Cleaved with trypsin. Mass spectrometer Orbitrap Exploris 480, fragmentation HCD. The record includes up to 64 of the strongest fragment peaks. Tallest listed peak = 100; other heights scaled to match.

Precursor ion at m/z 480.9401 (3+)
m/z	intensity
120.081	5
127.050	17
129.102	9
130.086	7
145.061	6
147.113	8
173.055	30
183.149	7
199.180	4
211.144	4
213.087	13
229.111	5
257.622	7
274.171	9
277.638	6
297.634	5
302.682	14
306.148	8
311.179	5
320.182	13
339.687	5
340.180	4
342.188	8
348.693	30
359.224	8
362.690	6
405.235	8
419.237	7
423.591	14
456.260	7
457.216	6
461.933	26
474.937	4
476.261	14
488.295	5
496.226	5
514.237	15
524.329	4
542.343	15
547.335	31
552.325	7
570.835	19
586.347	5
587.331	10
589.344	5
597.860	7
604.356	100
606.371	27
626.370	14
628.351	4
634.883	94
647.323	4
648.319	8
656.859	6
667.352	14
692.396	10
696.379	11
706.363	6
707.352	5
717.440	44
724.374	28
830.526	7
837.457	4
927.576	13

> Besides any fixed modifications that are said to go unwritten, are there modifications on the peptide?
Yep: deamidation on N2.

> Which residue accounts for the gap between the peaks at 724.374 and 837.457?
The gap comes to 113.083. The residue that fits is leucine or isoleucine (L/I), residue mass 113.084.

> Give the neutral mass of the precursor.
It is 1439.798 Da, since (m/z − 1.00728) × 3 gives that value.

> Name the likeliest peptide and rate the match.
GN[+0.9840]GQRPLLGPRFK
ID confidence: confident, 99%

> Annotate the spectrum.
604.36 = y5 | 634.88 = y11 2+ | 717.44 = y6 | 547.34 = y4 | 173.06 = b2 | 724.37 = b7 | 606.37 = y10 2+ | 461.93 = y12 3+ | 514.24 = b5 | 542.34 = y9 2+ | 626.37 = y11-NH3 2+ | 423.59 = y11 3+ | 302.68 = y5 2+ | 927.58 = y8 | 696.38 = a7 | 692.40 = y12 2+ | 587.33 = y5-NH3 | 129.10 = y1-H2O | 274.17 = y4 2+ | 306.15 = b6 2+ | 342.19 = internal GQR | 359.22 = y6 2+ | 147.11 = y1 | 257.62 = b5 2+ | 597.86 = y10-NH3 2+ | 419.24 = b8 2+ | 183.15 = internal PL-CO | 130.09 = y1-NH3 | 830.53 = y7 | 706.36 = b7-H2O | 145.06 = a2 | 362.69 = b7 2+ | 457.22 = internal N[+0.9840]GQR | 120.08 = imm(F) | 707.35 = b7-NH3 | 297.63 = b6-NH3 2+ | 496.23 = b5-H2O | 211.14 = internal PL | 837.46 = b8 | 474.94 = prec-H2O 3+